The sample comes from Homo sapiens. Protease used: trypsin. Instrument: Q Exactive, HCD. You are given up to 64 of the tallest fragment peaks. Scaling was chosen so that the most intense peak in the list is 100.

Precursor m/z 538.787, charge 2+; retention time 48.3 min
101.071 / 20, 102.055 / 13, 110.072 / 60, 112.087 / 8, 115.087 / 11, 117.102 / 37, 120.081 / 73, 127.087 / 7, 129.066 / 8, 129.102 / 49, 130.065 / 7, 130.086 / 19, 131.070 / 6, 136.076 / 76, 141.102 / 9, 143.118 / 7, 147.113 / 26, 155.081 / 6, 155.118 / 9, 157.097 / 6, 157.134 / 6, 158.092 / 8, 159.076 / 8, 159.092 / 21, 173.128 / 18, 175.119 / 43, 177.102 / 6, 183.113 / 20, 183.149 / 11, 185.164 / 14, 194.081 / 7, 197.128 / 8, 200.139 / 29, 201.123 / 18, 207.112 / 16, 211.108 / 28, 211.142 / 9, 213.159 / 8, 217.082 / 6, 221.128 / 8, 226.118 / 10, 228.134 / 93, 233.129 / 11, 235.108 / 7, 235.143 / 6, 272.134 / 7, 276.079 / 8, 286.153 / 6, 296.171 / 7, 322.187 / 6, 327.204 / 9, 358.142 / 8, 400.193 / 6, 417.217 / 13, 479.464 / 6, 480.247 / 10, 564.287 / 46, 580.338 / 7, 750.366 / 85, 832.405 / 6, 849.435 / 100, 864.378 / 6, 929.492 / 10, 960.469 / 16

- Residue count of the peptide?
  A total of 8 residues.

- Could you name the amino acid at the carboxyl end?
  The residue is arginine (R).

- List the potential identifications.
  VQVWFQNR
Certainty: 99%

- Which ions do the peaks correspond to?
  [(175.12, "y1"), (417.22, "y3"), (564.29, "y4"), (750.37, "y5"), (849.44, "y6"), (228.13, "b2"), (327.20, "b3"), (158.09, "y1-NH3"), (272.13, "y2-NH3"), (400.19, "y3-NH3"), (832.41, "y6-NH3"), (960.47, "y7-NH3"), (211.11, "b2-NH3"), (200.14, "a2"), (286.15, "VW internal"), (101.07, "immonium Q"), (112.09, "immonium R-NH3"), (120.08, "immonium F"), (159.09, "immonium W")]

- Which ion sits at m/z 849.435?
  The ion y6 gives the peak at m/z 849.435; it corresponds to the last 6 residues (VWFQNR), charge 1+.

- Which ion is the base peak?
  You are looking at y6 at m/z 849.435, which corresponds to the last 6 residues (VWFQNR), charge 1+.

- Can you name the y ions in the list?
  y1, y3, y4, y5 and y6.

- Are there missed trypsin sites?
  None present.